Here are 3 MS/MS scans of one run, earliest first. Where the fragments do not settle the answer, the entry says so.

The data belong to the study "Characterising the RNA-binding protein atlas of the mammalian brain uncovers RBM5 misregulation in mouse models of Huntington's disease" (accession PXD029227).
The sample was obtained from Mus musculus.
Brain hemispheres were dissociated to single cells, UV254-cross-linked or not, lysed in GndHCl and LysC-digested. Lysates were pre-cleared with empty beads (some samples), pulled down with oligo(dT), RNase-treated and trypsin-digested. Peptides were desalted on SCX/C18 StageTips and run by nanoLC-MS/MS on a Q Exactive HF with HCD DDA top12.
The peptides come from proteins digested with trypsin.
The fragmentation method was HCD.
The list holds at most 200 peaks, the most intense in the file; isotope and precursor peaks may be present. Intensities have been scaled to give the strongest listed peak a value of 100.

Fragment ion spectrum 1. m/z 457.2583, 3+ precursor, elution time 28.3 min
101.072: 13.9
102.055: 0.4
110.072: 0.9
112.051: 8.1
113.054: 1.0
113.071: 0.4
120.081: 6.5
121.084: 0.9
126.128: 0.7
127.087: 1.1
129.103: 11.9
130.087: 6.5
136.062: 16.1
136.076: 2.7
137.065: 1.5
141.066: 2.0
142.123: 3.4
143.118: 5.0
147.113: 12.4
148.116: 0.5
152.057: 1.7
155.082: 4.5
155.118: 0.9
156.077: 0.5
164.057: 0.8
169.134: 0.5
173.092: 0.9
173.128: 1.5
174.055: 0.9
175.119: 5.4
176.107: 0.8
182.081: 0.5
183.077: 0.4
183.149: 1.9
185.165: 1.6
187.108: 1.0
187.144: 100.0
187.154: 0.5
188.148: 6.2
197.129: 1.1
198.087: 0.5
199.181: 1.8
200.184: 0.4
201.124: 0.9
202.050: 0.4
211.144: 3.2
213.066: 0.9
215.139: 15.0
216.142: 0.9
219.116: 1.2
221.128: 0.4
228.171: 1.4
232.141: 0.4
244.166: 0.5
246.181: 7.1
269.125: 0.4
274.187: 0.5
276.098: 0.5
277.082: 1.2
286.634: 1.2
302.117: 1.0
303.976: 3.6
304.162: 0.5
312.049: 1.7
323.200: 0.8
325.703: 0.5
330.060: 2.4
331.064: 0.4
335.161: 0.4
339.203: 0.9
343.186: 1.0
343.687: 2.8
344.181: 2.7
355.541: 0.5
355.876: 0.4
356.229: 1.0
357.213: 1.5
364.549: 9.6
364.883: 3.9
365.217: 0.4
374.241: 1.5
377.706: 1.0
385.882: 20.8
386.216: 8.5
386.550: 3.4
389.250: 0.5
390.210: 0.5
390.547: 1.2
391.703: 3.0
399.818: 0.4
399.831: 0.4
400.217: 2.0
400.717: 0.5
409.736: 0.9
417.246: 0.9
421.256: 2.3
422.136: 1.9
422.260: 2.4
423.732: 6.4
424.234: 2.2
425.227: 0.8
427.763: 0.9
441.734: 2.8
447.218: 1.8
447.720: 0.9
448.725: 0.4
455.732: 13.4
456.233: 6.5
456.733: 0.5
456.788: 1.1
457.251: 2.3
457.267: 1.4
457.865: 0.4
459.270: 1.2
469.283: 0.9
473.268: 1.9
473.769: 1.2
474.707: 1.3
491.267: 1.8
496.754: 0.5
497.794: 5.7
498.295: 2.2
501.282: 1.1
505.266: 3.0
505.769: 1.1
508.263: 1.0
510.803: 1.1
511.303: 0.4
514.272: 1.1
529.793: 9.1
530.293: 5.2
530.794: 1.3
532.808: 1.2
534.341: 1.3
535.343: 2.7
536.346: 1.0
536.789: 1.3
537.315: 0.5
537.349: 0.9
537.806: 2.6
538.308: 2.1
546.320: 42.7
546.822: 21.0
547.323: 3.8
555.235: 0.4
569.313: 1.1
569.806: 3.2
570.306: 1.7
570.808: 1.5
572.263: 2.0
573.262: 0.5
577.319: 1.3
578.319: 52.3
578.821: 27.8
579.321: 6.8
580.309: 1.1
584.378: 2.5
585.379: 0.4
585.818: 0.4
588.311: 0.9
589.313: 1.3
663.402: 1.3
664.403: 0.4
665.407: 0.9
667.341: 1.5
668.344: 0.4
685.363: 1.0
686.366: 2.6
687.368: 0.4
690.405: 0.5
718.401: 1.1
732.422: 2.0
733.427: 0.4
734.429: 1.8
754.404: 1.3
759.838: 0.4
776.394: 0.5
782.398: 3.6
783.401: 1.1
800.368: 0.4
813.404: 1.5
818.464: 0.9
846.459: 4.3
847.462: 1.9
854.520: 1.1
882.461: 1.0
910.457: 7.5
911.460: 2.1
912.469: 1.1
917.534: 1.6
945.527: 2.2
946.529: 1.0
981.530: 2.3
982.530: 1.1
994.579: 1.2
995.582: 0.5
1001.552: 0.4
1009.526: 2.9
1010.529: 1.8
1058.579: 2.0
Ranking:
1. TLPGM[Oxidation]NRPIQVK (99%)
Peak assignments: 187.144: a2, 578.319: y10 2+, 546.320: y10-CH4SO 2+, 578.821: y10 2+ isotope, 546.822: y10-CH4SO 2+ isotope, 385.882: y10 3+, 215.139: b2, 101.072: Q immonium, 147.113: y1, 129.103: y1-H2O, 529.793: y9 2+, 386.216: y10 3+ isotope, 246.181: y2, 579.321: y10 2+ 2nd isotope, 130.087: y1-NH3, 188.148: a2 isotope, 497.794: y9-CH4SO 2+, 530.293: y9 2+ isotope, 155.082: internal-PG, 547.323: y10-CH4SO 2+ 2nd isotope, 386.550: y10 3+ 2nd isotope, 569.806: y10-NH3 2+, 211.144: internal-LP, 584.378: y5, 498.295: y9-CH4SO 2+ isotope, 572.263: internal-PGM[Oxidation]NR, 1058.579: y9, 183.149: internal-LP-CO, 570.306: y10-NH3 2+ isotope, 374.241: y3, 357.213: y3-NH3, 570.808: y10-NH3 2+ 2nd isotope, 228.171: y2-H2O, 530.794: y9 2+ 2nd isotope, 994.579: y9-CH4SO, 854.520: y7, 501.282: y8 2+, 197.129: b2-H2O, 127.087: internal-PG-CO, 302.117: internal-PGM[Oxidation], 356.229: y3-H2O, 469.283: y8-CH4SO 2+, 427.763: y7 2+, 339.203: internal-PIQ, 216.142: b2 isotope, 148.116: y1 isotope, 995.582: y9-CH4SO isotope, 244.166: y4 2+, 573.262: internal-PGM[Oxidation]NR isotope, 585.379: y5 isotope, 1001.552: y8

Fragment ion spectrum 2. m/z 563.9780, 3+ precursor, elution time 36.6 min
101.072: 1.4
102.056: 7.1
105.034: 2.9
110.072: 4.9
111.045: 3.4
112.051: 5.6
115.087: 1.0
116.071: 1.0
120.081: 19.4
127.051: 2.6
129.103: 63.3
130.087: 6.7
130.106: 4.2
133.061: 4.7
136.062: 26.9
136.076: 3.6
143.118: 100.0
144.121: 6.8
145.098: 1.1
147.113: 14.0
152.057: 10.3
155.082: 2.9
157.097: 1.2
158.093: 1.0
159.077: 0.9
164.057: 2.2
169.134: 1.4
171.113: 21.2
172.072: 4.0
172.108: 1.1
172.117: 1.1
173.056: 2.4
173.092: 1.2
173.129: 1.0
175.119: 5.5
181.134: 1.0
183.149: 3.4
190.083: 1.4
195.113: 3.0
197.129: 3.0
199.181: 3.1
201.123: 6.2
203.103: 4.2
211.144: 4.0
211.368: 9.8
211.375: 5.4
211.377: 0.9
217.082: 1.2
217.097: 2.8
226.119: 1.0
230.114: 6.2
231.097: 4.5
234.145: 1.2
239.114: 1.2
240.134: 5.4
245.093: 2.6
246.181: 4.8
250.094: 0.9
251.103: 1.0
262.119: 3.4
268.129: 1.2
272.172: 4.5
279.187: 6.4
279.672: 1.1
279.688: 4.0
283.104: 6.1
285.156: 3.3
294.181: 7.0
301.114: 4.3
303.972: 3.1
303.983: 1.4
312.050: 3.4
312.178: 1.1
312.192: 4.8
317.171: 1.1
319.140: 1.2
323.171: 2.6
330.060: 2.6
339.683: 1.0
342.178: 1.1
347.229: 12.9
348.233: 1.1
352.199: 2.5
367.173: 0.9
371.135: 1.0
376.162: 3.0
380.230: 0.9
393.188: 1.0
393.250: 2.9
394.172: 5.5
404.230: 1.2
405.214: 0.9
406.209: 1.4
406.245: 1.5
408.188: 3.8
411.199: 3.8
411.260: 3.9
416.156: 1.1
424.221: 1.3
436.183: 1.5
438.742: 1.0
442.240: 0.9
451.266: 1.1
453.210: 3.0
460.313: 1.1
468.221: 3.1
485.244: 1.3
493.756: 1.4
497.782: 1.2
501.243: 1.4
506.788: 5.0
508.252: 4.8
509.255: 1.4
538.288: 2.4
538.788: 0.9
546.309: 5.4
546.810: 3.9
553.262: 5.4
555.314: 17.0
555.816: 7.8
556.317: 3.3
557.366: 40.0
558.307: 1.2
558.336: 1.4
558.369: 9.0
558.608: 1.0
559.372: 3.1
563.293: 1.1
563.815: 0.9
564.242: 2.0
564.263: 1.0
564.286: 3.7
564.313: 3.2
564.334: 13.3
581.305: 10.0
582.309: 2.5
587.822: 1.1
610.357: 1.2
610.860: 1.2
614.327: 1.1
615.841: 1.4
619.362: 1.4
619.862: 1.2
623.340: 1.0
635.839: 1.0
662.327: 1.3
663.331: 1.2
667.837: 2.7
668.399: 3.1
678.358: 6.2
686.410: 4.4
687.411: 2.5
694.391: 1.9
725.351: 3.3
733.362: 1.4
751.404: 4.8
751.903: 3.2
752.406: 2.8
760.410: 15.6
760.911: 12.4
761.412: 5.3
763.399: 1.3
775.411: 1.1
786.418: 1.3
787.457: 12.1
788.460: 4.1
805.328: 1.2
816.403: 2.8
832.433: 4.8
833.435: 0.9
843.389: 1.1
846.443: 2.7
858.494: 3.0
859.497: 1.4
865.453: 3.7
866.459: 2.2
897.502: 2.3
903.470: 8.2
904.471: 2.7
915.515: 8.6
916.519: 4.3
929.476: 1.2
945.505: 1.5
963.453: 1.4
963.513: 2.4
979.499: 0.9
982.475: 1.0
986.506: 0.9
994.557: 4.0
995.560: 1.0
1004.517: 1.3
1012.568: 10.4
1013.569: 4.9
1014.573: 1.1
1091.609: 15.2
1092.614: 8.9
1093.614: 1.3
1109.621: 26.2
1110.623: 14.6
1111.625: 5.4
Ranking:
1. GLNGQ[Ammonia-loss]KPPGATEPITVK (65%)
2. GLN[Ammonia-loss]GQKPPGATEPITVK (10%)
3. something unlisted (25%)
Too few site-determining ions to place the modification firmly.
Peak assignments (top candidate): 143.118: a2, 129.103: y1-H2O, 557.366: y5, 1109.621: y11, 171.113: b2, 555.314: y11 2+, 760.410: y15 2+, 1091.609: y11-H2O, 1110.623: y11 isotope, 147.113: y1, 347.229: y3, 760.911: y15 2+ isotope, 787.457: y7, 1012.568: y10, 581.305: b6, 558.369: y5 isotope, 1092.614: y11-H2O isotope, 915.515: y9, 903.470: b10, 555.816: y11 2+ isotope, 102.056: E immonium, 294.181: internal-PIT-H2O, 144.121: a2 isotope, 130.087: y1-NH3, 279.187: y5 2+, 230.114: internal-GAT, 201.123: internal-TV, 678.358: b7, 283.104: internal-NGQ[Ammonia-loss], 1111.625: y11 2nd isotope, 553.262: internal-PPGATE, 240.134: internal-Q[Ammonia-loss]K, 546.309: y11-H2O 2+, 761.412: y15 2+ 2nd isotope, 506.788: y10 2+, 1013.569: y10 isotope, 246.181: y2, 832.433: b9, 312.192: internal-PIT, 751.404: y15-H2O 2+, 231.097: internal-TE, 686.410: y6, 916.519: y9 isotope, 203.103: internal-TE-CO, 130.106: y1-H2O isotope, 788.460: y7 isotope, 211.144: internal-PI, 279.688: y5 2+ isotope, 172.072: internal-NG, 994.557: y10-H2O, 546.810: y11-H2O 2+ isotope, 411.260: internal-PITV, 411.199: internal-NGQ[Ammonia-loss]K, 183.149: internal-PI-CO, 556.317: y11 2+ 2nd isotope, 285.156: b3, 751.903: y15-H2O 2+ isotope, 559.372: y5 2nd isotope, 668.399: y6-H2O, 453.210: b5, 195.113: internal-PP, 858.494: y8, 155.082: internal-PG, 752.406: y15-H2O 2+ 2nd isotope, 904.471: b10 isotope, 323.171: internal-PPGA, 582.309: b6 isotope, 687.411: y6 isotope, 897.502: y9-H2O, 436.183: b5-NH3, 859.497: y8 isotope, 493.756: b11-H2O 2+, 619.362: y12 2+, 763.399: b16-H2O 2+, 424.221: internal-PPGAT, 1004.517: b11, 1093.614: y11-H2O 2nd isotope, 558.307: precursor-NH3 3+, 610.860: y12-H2O 2+ isotope, 173.092: internal-AT, 610.357: y12-H2O 2+, 619.862: y12 2+ isotope, 497.782: y10-H2O 2+, 268.129: b3-NH3, 342.178: b4, 1014.573: y10 2nd isotope, 172.117: b2 isotope, 775.411: b8, 145.098: internal-AT-CO, 348.233: y3 isotope, 460.313: y4, 173.129: internal-TV-CO, 995.560: y10-H2O isotope, 226.119: internal-PGA, 339.683: b7 2+, 833.435: b9 isotope, 986.506: b11-H2O, 380.230: internal-KPPG

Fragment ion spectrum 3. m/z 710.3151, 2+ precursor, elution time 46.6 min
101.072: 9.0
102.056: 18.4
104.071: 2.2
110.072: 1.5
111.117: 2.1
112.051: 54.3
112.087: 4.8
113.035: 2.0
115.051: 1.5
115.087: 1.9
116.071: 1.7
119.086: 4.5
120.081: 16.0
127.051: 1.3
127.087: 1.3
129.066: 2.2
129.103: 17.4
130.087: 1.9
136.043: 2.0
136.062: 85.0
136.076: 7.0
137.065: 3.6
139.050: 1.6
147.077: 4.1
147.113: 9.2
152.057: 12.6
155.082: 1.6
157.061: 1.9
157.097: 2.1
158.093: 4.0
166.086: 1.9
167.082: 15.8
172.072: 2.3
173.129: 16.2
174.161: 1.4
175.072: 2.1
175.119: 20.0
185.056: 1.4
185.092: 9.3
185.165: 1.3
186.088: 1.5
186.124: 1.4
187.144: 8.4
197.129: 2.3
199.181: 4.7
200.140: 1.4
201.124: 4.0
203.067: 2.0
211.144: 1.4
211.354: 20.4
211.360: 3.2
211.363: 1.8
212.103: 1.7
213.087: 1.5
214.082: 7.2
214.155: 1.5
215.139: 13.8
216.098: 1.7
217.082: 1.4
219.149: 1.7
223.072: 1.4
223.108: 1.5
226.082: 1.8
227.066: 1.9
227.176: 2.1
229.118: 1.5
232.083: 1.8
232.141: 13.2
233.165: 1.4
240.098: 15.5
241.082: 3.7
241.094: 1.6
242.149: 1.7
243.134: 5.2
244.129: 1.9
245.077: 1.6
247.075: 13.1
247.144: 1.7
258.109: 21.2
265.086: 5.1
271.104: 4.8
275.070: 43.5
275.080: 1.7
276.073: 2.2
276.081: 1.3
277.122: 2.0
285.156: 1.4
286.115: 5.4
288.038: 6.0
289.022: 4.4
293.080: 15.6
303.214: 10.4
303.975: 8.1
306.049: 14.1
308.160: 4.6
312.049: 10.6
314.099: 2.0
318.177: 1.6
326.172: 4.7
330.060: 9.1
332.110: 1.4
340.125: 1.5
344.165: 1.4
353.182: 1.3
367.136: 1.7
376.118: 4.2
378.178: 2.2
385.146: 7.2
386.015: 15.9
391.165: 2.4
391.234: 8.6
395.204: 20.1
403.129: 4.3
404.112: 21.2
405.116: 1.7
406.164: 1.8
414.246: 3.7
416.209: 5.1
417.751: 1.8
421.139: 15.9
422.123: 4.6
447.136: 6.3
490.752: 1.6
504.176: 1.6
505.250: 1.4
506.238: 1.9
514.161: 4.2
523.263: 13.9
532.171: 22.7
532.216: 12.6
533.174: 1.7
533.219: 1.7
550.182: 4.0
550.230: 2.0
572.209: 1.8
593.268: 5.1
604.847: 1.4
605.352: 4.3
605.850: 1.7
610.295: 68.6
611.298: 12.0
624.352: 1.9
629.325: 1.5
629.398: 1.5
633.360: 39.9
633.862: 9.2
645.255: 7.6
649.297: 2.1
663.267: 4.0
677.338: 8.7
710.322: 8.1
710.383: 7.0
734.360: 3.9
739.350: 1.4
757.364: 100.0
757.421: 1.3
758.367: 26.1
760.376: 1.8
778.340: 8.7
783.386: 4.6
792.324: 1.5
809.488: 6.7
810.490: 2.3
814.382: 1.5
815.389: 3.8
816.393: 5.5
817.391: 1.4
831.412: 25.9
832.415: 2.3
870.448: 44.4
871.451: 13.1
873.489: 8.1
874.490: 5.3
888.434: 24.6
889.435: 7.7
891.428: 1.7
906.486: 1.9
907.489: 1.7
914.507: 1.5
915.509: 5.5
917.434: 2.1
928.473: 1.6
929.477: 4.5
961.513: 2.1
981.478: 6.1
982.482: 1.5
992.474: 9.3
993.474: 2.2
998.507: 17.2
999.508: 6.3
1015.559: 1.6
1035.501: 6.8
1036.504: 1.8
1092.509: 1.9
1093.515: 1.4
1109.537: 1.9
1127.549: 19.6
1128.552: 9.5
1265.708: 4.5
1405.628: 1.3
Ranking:
1. EM[Dioxidation]EQLFSQYGR (90%)
Peak assignments: 757.364: y6, 610.295: y5, 870.448: y7, 275.070: b2-H2O, 758.367: y6 isotope, 532.171: b4-H2O, 258.109: internal-EQ, 404.112: b3-H2O, 395.204: y3, 175.119: y1, 1127.549: y9, 102.056: a1, 998.507: y8, 120.081: F immonium, 421.139: internal-M[Dioxidation]EQ, 293.080: b2, 240.098: internal-EQ-H2O, 523.263: y4, 232.141: y2, 871.451: y7 isotope, 611.298: y5 isotope, 1128.552: y9 isotope, 101.072: Q immonium, 645.255: b5-H2O, 136.076: Y immonium, 999.508: y8 isotope, 981.478: y8-NH3, 265.086: a2, 593.268: y5-NH3, 112.087: R-NH3 immonium, 422.123: b3, 403.129: internal-M[Dioxidation]EQ-H2O, 663.267: b5, 550.182: b4, 158.093: y1-NH3, 378.178: y3-NH3, 276.073: b2-H2O isotope, 1109.537: y9-H2O, 506.238: y4-NH3, 405.116: b3-H2O isotope, 242.149: internal-QL, 533.174: b4-H2O isotope, 216.098: internal-SQ, 490.752: y8-H2O 2+, 982.482: y8-NH3 isotope, 792.324: b6-H2O, 214.155: internal-QL-CO, 505.250: y4-H2O, 739.350: y6-H2O